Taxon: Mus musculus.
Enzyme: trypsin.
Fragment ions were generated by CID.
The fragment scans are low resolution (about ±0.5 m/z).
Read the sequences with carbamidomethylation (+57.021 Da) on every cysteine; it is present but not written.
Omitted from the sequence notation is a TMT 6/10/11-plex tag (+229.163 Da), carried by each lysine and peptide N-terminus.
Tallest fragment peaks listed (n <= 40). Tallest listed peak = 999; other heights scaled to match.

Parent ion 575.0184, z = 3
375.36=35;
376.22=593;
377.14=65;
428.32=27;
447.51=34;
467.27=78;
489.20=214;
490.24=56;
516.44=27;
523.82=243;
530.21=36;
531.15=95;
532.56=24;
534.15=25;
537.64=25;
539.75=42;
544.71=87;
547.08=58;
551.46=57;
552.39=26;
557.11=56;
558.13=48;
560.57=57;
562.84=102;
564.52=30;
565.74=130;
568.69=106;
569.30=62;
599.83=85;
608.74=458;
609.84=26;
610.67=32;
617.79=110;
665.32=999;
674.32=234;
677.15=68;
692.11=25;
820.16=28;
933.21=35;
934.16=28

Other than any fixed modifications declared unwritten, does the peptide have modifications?
No, none to report.

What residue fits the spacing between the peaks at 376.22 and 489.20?
The spacing comes out at 112.98. That corresponds to leucine or isoleucine (L/I), residue mass 113.08.

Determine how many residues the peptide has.
It has 11 residues.

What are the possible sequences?
1) AVQEYIITSIK | very high

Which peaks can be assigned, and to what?
376.22 (y1); 489.20 (y2); 467.27 (b6(2+)); 523.82 (b7(2+)); 617.79 (b9(2+)); 674.32 (b10(2+)); 608.74 (b9-H2O(2+)); 665.32 (b10-H2O(2+)); 565.74 (b8-H2O(2+) or b8-NH3(2+)); 377.14 (y1 iso1); 490.24 (y2 iso1)

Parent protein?
UPF0606 protein KIAA1549 (Kiaa1549, Q68FD9), residues 955 to 965; it is shared, with other genes numbering 1.

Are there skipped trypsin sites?
None were missed.

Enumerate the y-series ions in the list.
y1 and y2.

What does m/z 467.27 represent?
m/z 467.27 is due to b6(2+), that is, the first 6 residues (AVQEYI), charge 2+.